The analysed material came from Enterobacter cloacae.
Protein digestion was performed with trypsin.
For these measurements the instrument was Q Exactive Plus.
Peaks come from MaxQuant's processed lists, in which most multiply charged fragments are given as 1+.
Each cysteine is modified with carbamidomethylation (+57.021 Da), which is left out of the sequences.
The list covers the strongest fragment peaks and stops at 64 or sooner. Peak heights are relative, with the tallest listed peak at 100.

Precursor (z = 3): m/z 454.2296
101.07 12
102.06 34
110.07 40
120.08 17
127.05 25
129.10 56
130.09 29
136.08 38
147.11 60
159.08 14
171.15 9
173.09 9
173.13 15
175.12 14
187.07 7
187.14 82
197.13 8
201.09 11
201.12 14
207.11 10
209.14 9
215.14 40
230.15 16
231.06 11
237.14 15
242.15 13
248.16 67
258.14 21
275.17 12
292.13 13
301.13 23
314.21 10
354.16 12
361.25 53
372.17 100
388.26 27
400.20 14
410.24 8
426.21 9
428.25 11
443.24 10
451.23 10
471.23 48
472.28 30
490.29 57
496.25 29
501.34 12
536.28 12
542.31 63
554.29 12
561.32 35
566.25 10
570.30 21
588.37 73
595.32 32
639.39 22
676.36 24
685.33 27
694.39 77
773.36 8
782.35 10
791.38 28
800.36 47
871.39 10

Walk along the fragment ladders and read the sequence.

With a charge of 3+, the precursor at m/z 454.2296 amounts to 1359.667 Da as a neutral molecule.

Start at 19.018 (water plus a proton) and follow the y series from the C-terminus:
y1 147.11: +128.09 = K
y2 248.16: +101.05 = T
y3 361.25: +113.09 = L/I
y4 490.29: +129.04 = E
y5 561.32: +71.03 = A
y6 676.36: +115.04 = D
y7 791.38: +115.02 = D
Step from the last y ion to MH+: 569.29 = residues left unassigned

b ions, from the N-terminus, starting at a proton (1.007):
b? 372.17: +371.16 = residues left unassigned
b? 471.23: +99.06 = V
b? 570.30: +99.07 = V
b? 685.33: +115.03 = D
b? 800.36: +115.03 = D
b? 871.39: +71.03 = A

These steps get as far as [371.16 Da]VVDDAELTK, leaving the gaps open. Read L as L or I.

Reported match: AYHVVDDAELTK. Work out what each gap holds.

AYH accounts for the 371.16 gap (calc. 371.159).
Calculated mass 1359.667 Da; observed 1359.667 Da.

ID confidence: very strong, 99%
Identified fragments:
102.06 → imm E
110.07 → imm H
129.10 → y1-H2O
130.09 → y1-NH3
136.08 → imm Y
147.11 → y1
159.08 → internal DA-CO
173.09 → internal AE-CO
187.07 → internal DA
187.14 → internal LT-CO
197.13 → internal LT-H2O
201.09 → internal AE
207.11 → a2
215.14 → internal LT
230.15 → y2-H2O
231.06 → internal DD
237.14 → y4-NH3++
248.16 → y2
301.13 → internal YH
354.16 → b3-H2O
361.25 → y3
372.17 → b3
400.20 → internal YHV
443.24 → a4
451.23 → internal HVVD
471.23 → b4
490.29 → y4
542.31 → a5
561.32 → y5
570.30 → b5
676.36 → y6
685.33 → b6
782.35 → b7-H2O
791.38 → y7
800.36 → b7
871.39 → b8